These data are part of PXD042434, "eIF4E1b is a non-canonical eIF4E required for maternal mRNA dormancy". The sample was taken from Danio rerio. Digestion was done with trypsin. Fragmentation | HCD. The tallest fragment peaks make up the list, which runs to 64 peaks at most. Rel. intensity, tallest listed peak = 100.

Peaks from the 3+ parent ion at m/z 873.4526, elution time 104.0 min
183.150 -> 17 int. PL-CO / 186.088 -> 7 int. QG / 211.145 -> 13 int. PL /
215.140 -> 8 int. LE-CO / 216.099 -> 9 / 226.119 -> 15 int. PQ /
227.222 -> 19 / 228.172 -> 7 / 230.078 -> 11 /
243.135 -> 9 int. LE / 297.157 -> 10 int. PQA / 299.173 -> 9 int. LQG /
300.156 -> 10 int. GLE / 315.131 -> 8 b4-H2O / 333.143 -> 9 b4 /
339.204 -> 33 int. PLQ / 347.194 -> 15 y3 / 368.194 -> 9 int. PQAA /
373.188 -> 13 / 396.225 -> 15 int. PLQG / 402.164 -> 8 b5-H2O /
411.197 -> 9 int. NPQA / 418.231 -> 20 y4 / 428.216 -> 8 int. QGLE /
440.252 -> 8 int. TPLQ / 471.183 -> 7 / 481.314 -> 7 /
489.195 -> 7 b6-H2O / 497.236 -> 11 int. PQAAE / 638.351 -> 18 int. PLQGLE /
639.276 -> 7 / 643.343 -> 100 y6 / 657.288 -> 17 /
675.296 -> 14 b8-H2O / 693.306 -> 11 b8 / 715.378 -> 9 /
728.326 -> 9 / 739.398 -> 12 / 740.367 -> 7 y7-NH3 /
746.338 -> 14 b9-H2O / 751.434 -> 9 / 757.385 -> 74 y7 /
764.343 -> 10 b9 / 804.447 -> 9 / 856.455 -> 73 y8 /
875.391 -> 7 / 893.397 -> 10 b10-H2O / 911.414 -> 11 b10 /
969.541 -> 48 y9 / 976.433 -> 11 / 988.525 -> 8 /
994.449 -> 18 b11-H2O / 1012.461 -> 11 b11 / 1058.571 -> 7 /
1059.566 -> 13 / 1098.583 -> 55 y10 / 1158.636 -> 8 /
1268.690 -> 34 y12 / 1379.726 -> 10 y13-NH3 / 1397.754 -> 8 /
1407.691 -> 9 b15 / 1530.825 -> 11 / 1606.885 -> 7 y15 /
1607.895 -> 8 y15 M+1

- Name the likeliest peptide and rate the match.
  SSGTSSSVAFTPLQGLEIVNPQAAEK (0.99)

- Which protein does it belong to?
  U4/U6 small nuclear ribonucleoprotein Prp31 (prpf31, Q7SXM7), residues 456 to 481.

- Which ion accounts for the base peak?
  Ion: y6. m/z: 643.343. Corresponds to the last 6 residues (PQAAEK), charge 1+.

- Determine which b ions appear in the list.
  b4, b8, b9, b10, b11 and b15.